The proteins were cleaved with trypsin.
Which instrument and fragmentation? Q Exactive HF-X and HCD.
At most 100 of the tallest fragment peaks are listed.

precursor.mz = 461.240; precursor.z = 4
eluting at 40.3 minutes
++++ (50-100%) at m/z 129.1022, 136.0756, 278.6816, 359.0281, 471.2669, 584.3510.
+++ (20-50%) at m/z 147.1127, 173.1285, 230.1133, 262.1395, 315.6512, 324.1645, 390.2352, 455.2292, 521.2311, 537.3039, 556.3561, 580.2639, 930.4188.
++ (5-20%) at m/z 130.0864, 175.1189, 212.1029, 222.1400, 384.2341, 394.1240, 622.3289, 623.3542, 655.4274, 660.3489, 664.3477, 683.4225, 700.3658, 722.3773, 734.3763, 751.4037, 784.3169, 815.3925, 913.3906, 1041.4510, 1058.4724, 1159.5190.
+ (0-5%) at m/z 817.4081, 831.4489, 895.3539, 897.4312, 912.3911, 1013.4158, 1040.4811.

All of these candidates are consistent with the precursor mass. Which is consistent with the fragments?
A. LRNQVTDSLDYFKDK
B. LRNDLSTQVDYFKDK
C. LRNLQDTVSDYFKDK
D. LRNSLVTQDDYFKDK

D, peptide LRNSLVTQDDYFKDK.

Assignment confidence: firm, 99%
Marked peaks:
- 129.1022: y1-H2O
- 130.0864: y1-NH3
- 136.0756: imm Y
- 147.1127: y1
- 212.1029: int(TQ-H2O)
- 230.1133: int(TQ)
- 262.1395: y2
- 384.2341: b3
- 390.2352: y3
- 394.1240: int(DDY)
- 471.2669: b4
- 521.2311: y8-NH3²⁺
- 537.3039: y4
- 556.3561: a5
- 580.2639: y9²⁺
- 584.3510: b5
- 655.4274: a6
- 683.4225: b6
- 700.3658: y5
- 815.3925: y6
- 913.3906: y7-NH3
- 930.4188: y7
- 1041.4510: y8-NH3
- 1058.4724: y8
- 1159.5190: y9